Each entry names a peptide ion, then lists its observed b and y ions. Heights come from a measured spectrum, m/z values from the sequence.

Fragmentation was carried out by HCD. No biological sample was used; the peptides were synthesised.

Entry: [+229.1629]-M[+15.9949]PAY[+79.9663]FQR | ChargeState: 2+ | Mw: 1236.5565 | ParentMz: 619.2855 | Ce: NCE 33
175.119 : 0.67 y_1+; 303.178 : 0.07 y_2+; 377.206 : 0.73 b_1+; 431.186 : 0.06 y_6++; 450.246 : 0.06 y_3+; 545.295 : 0.12 b_3+; 693.276 : 0.03 y_4+; 764.313 : 0.04 y_5+;
788.325 : 0.12 b_4+; 861.365 : 1.00 y_6+; 935.394 : 0.06 b_5+; 1063.452 : 0.06 b_6+

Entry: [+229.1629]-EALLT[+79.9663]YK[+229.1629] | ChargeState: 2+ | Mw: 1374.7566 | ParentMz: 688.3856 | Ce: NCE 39
359.213 : 0.97 b_1+; 376.276 : 0.74 y_1+; 430.250 : 0.97 b_2+; 539.339 : 0.64 y_2+; 543.334 : 1.00 b_3+; 656.418 : 0.38 b_4+

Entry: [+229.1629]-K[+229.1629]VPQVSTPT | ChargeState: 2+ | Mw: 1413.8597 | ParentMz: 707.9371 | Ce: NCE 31
217.118 : 0.64 y_2+; 318.166 : 0.08 y_3+; 456.308 : 0.20 b_4++; 505.842 : 0.30 b_5++; 549.358 : 0.51 b_6++; 587.428 : 0.09 b_1+; 599.882 : 1.00 b_7++; 686.497 : 0.17 b_2+;
729.378 : 0.03 y_7+; 911.608 : 0.04 b_4+; 1010.676 : 0.06 b_5+; 1097.708 : 0.07 b_6+; 1198.756 : 0.12 b_7+

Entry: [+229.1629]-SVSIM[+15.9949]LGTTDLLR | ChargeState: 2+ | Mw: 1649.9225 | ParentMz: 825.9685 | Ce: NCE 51
175.119 : 1.00 y_1+; 288.203 : 0.12 y_2+; 317.202 : 0.89 b_1+; 401.287 : 0.56 y_3+; 416.271 : 0.43 b_2+; 503.303 : 0.72 b_3+; 516.314 : 0.14 y_4+; 616.387 : 0.30 b_4+;
617.362 : 0.17 y_5+; 718.409 : 0.03 y_6+; 763.422 : 0.03 b_5+; 775.431 : 0.05 y_7+; 888.515 : 0.03 y_8+

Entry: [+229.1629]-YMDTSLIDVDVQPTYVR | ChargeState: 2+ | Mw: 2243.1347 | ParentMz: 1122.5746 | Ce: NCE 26
175.119 : 0.30 y_1+; 393.234 : 0.41 b_1+; 524.274 : 0.22 b_2+; 635.351 : 0.29 y_5+; 639.301 : 0.99 b_3+; 740.349 : 0.16 b_4+; 763.410 : 0.18 y_6+; 827.381 : 0.24 b_5+;
862.478 : 1.00 y_7+; 940.465 : 0.27 b_6+; 977.505 : 0.22 y_8+; 1053.549 : 0.38 b_7+; 1076.573 : 0.54 y_9+; 1168.576 : 0.49 b_8+; 1191.600 : 0.28 y_10+; 1267.644 : 0.12 b_9+;
1304.684 : 0.14 y_11+; 1382.671 : 0.39 b_10+; 1605.848 : 0.25 y_14+

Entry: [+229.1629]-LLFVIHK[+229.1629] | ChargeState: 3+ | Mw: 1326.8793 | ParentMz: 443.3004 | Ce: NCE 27
257.171 : 1.00 y_2++; 313.713 : 0.26 y_3++; 343.254 : 0.03 b_1+; 363.247 : 0.03 y_4++; 376.276 : 0.51 y_1+; 436.781 : 0.01 y_5++; 456.338 : 0.14 b_2+; 476.813 : 0.08 b_6++;
493.323 : 0.01 y_6++; 513.335 : 0.75 y_2+; 603.407 : 0.39 b_3+; 626.419 : 0.12 y_3+; 702.475 : 0.51 b_4+; 815.559 : 0.20 b_5+

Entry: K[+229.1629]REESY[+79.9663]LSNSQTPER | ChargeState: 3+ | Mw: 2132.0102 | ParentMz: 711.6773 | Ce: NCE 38
175.119 : 1.00 y_1+; 257.687 : 0.17 b_2++; 322.208 : 0.26 b_3++; 386.729 : 0.80 b_4++; 401.214 : 0.53 y_3+; 430.245 : 0.15 b_5++; 502.262 : 0.24 y_4+; 551.760 : 0.22 b_6++;
608.302 : 0.17 b_7++; 630.321 : 0.10 y_5+; 708.840 : 0.29 b_9++; 717.353 : 0.22 y_6+; 752.356 : 0.21 b_10++; 816.385 : 0.27 b_11++; 831.396 : 0.25 y_7+; 866.909 : 0.20 b_12++;
918.428 : 0.53 y_8+; 979.957 : 0.20 b_14++; 1031.512 : 0.21 y_9+; 1361.573 : 0.15 y_11+

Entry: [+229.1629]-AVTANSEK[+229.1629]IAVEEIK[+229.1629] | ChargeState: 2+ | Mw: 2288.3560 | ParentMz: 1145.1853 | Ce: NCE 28
301.207 : 0.14 b_1+; 376.276 : 1.00 y_1+; 400.276 : 0.27 b_2+; 489.360 : 0.46 y_2+; 501.323 : 0.18 b_3+; 572.361 : 0.29 b_4+; 618.402 : 0.23 y_3+; 686.403 : 0.18 b_5+;
694.450 : 0.16 y_8++; 722.432 : 0.11 b_10++; 747.445 : 0.29 y_4+; 773.435 : 0.14 b_6+; 802.487 : 0.10 y_10++; 846.513 : 0.18 y_5+; 901.009 : 0.40 b_13++; 902.478 : 0.13 b_7+;
917.551 : 0.44 y_6+; 945.551 : 0.20 y_13++; 957.551 : 0.29 b_14++; 1030.635 : 0.27 y_7+; 1372.820 : 0.29 b_9+; 1443.857 : 0.15 b_10+; 1603.967 : 0.13 y_10+; 1671.968 : 0.20 b_12+;
1801.011 : 0.23 b_13+; 1890.095 : 0.14 y_13+; 1914.095 : 0.22 b_14+

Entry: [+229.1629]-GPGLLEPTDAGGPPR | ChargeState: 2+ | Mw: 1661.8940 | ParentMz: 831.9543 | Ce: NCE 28
175.119 : 0.03 y_1+; 272.172 : 0.06 y_2+; 287.192 : 0.30 b_1+; 369.224 : 0.07 y_3+; 384.244 : 0.01 b_2+; 426.246 : 0.03 y_4+; 441.266 : 0.07 b_3+; 483.267 : 0.04 y_5+;
554.305 : 1.00 y_6+; 667.434 : 0.19 b_5+; 669.331 : 0.02 y_7+; 688.862 : 0.06 y_14++; 796.477 : 0.47 b_6+; 867.432 : 0.41 y_9+; 994.577 : 0.02 b_8+; 996.474 : 0.11 y_10+;
1109.604 : 0.46 b_9+; 1180.641 : 0.03 b_10+; 1237.663 : 0.02 b_11+; 1294.684 : 0.09 b_12+; 1376.717 : 0.10 y_14+

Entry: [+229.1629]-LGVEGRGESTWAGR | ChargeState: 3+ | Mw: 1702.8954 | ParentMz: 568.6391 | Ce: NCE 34
175.119 : 0.21 y_1+; 232.140 : 0.05 y_2+; 303.178 : 0.08 y_3+; 343.254 : 0.10 b_1+; 400.276 : 0.08 b_2+; 421.258 : 0.15 b_6++; 489.257 : 0.10 y_4+; 499.344 : 0.18 b_3+;
514.290 : 0.13 b_8++; 538.765 : 1.00 y_10++; 557.806 : 0.03 b_9++; 590.305 : 0.08 y_5+; 608.330 : 0.13 b_10++; 628.387 : 0.26 b_4+; 677.337 : 0.10 y_6+; 681.331 : 0.13 y_13++;
685.408 : 0.03 b_5+; 701.370 : 0.10 b_11++; 736.888 : 0.08 b_12++; 765.399 : 0.13 b_13++; 863.401 : 0.10 y_8+

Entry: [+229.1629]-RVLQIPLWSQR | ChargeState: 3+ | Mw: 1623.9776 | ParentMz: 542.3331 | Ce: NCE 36
175.119 : 0.20 y_1+; 193.639 : 0.06 b_1++; 243.174 : 0.02 b_2++; 299.716 : 0.06 b_3++; 303.178 : 0.02 y_2+; 363.745 : 0.62 b_4++; 386.271 : 0.02 b_1+; 390.210 : 0.11 y_3+;
393.716 : 0.16 y_6++; 420.287 : 0.24 b_5++; 468.813 : 0.19 b_6++; 525.355 : 0.24 b_7++; 576.289 : 0.36 y_4+; 598.424 : 0.07 b_3+; 618.395 : 0.08 b_8++; 661.911 : 0.06 b_9++;
689.373 : 0.23 y_5+; 725.940 : 0.03 b_10++; 726.482 : 0.27 b_4+; 786.426 : 1.00 y_6+; 839.566 : 0.12 b_5+; 899.510 : 0.07 y_7+; 1027.568 : 0.03 y_8+; 1049.703 : 0.07 b_7+;
1140.652 : 0.02 y_9+; 1239.721 : 0.01 y_10+